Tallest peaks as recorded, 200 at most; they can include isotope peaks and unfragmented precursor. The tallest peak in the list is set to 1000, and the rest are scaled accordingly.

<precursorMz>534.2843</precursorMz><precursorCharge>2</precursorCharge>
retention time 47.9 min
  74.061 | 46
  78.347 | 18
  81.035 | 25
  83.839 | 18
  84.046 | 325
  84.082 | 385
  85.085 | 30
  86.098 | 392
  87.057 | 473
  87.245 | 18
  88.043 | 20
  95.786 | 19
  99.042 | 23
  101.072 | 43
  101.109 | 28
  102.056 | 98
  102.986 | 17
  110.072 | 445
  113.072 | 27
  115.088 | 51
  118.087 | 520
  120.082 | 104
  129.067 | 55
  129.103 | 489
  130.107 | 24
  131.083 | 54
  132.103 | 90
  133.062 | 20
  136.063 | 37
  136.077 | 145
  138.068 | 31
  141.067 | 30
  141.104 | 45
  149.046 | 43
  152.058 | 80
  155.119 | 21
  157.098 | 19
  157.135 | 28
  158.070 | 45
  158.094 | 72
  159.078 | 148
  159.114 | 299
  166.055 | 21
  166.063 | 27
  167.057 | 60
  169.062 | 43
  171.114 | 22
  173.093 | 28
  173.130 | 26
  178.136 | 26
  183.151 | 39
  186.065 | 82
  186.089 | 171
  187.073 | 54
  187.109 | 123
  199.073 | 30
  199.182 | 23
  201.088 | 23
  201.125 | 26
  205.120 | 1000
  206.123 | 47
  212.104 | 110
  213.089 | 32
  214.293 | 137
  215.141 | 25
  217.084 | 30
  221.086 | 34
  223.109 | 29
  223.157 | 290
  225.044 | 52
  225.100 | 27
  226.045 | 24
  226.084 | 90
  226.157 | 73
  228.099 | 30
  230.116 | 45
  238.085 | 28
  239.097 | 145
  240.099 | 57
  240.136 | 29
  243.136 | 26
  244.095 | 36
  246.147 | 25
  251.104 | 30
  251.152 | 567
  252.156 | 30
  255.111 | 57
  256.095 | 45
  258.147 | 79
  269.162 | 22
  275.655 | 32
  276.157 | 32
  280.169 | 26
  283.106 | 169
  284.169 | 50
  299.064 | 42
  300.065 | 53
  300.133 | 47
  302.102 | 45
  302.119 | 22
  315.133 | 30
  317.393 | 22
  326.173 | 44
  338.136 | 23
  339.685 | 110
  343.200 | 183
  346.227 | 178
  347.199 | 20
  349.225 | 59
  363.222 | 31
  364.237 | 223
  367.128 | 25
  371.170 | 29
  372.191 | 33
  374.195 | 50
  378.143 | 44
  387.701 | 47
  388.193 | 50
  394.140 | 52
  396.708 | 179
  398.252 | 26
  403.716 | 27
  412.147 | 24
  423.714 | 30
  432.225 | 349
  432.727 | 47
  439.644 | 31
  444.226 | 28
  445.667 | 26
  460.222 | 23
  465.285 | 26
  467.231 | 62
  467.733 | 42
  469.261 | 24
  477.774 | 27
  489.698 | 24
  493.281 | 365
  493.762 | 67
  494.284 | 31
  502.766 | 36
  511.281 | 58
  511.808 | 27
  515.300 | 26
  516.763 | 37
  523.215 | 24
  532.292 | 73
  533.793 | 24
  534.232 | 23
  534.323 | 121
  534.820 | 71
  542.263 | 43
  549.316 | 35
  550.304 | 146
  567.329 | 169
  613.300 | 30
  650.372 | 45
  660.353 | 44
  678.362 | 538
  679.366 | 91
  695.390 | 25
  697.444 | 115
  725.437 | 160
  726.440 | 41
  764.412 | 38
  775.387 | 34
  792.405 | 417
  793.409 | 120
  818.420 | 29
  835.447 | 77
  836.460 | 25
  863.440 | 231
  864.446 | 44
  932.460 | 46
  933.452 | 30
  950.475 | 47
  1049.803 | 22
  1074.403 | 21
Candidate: HLLEGQNASV
Certainty: confident, 99%
Mass error: +12.5 ppm | Intensity explained: 58% | Backbone bonds with an ion: 8 of 9 | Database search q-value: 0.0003 | From protein: Kinesin-like protein KIF22 (KIF22, Q14807) | Location: 114-123 | Precursor neutral mass: 1066.554 Da
Ions assigned:
y2 205.120
b2 251.152
b6 678.362
y1 118.087
imm(N) 87.057
imm(H) 110.072
b7 792.405
imm(L/I) 86.098
b4 493.281
b8++ 432.225
imm(E-H2O) 84.046
a2 223.157
b8 863.440
b3 364.237
b7++ 396.708
b3-H2O 346.227
GQ internal 186.089
AS internal 159.078
b5 550.304
y2-H2O 187.109
b7 13C 793.409
b6++ 339.685
imm(E) 102.056
b6 13C 679.366
y3-H2O 258.147
a8 835.447
b5-H2O 532.292
GQ-CO internal 158.094
b9-NH3++ 467.231
EG internal 187.073
AS-CO internal 131.083
b7-NH3++ 388.193
b9 950.475
y2 13C 206.123
GQN internal 300.133
b7-H2O++ 387.701
b8++ 13C 432.727
b9-H2O 932.460
a6 650.372
b8 13C 864.446
b6-H2O 660.353
imm(Q) 101.072
EG-H2O internal 169.062
b9-NH3++ 13C 467.733
a7 764.412
y4-H2O 372.191
b5++ 275.655
b4 13C 494.284
EGQ internal 315.133
b2 13C 252.156
b8-NH3++ 423.714
b9-H2O 13C 933.452
AS-H2O internal 141.067
GQNA internal 371.170
a4 465.285
LE internal 243.136
a8 13C 836.460
LE-CO internal 215.141

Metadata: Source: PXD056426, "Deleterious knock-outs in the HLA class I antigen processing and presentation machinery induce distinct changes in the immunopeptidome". This one is from Homo sapiens. HLA-I complexes immunoprecipitated with cross-linked W6/32 antibody from 10^8 cells, C18 desalting, iRT spike-in; Easy-nLC 1200 with 450 mm C18 column, 120 min gradient, Q Exactive HF-X, DDA Top20 and DIA. The sample: strain: HAP1; material: cultured cells; extract: HLA class I immunopeptides (W6/32 immunoprecipitation). Data were acquired on peptides that had not been treated with a protease. The fragments were produced by HCD.